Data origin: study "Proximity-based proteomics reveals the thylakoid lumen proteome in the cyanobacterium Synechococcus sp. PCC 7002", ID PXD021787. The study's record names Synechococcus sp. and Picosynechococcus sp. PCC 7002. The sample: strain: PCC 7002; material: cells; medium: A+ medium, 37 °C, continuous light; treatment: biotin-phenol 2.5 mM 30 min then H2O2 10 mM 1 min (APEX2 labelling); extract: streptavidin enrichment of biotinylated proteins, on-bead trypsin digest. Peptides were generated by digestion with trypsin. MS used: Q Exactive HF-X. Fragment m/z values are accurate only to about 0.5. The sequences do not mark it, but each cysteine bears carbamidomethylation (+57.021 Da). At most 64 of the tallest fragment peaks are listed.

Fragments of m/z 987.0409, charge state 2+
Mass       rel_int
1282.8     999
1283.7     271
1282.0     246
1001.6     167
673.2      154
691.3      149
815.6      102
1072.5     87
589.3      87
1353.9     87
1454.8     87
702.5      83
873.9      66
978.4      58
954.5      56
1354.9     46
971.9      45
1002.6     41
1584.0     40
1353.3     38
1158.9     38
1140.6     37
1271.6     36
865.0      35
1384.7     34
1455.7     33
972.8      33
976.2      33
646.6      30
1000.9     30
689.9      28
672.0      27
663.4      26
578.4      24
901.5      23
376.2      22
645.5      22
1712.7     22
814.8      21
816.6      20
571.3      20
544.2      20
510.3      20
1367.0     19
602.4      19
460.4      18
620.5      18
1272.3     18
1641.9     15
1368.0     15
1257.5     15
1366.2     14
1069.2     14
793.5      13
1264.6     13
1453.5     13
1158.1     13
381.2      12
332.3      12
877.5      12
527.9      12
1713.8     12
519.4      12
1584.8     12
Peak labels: 1282.8 is y(12), 1283.7 is y(12) iso1, 1001.6 is y(9), 673.2 is b(6)-H2O, 691.3 is b(6), 815.6 is y(8), 1072.5 is y(10), 589.3 is y(6), 1353.9 is y(13), 1454.8 is y(14), 702.5 is y(7), 873.9 is y(16)(2+), 954.5 is b(9)-H2O, 1354.9 is y(13) iso1, 1002.6 is y(9) iso1, 1584.0 is y(15), 1140.6 is b(10)-H2O, 1271.6 is b(11), 865.0 is y(16)-H2O(2+), 1384.7 is b(12), 1455.7 is y(14) iso1, 663.4 is a(6), 901.5 is b(8), 816.6 is y(8) iso1, 571.3 is y(6)-H2O, 460.4 is y(5), 1641.9 is b(14), 332.3 is y(4), 1584.8 is y(15) iso1
Possible peptides:
#1 LLYETAPLAWLIEQAGGK (confidence 99%)
Calculated monoisotopic mass: 1972.0670 Da
Precursor error: +0.1 ppm
Bonds covered: 12 of 17
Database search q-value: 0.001
From protein: Fructose-1,6-bisphosphatase class 1 (fbp, B1XNG1)
Measured neutral mass: 1972.067 Da
Order not shown by the fragments: P7-L8, A15-K18